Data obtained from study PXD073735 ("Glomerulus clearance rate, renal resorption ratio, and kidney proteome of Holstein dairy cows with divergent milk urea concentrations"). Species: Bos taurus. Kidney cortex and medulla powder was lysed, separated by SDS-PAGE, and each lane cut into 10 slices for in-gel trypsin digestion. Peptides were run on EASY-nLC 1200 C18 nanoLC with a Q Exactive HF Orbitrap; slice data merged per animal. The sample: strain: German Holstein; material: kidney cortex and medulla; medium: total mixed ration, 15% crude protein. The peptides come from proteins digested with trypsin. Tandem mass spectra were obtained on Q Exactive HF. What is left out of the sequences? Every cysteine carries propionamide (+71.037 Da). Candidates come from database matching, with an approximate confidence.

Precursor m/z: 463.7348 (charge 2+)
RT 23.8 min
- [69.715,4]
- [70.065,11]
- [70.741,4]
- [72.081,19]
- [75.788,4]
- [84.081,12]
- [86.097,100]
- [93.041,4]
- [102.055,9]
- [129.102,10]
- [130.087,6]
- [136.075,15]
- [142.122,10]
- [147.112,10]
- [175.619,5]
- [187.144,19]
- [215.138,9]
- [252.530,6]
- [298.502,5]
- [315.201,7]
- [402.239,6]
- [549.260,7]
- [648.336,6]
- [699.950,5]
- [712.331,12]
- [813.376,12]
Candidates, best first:
1. ITYM[Oxidation]SPAK (99%)
Theoretical neutral mass: 925.4579 Da | Mass error: -3.1 ppm | Share of listed intensity explained: 76% | Bonds covered: 6 of 7 | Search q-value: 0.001 | Source protein: Acyl-coenzyme A thioesterase 13 (ACOT13, F6QGE6) | Species: Bos taurus
Labelled peaks:
  70.065 Imm-P
  84.081 Imm-K-NH3
  86.097 Imm-L/I
  129.102 y1-H2O
  130.087 y1-NH3
  136.075 Imm-Y
  147.112 y1
  187.144 a2
  215.138 b2
  315.201 y3
  402.239 y4
  549.260 y5
  648.336 y6-CH4SO
  712.331 y6
  813.376 y7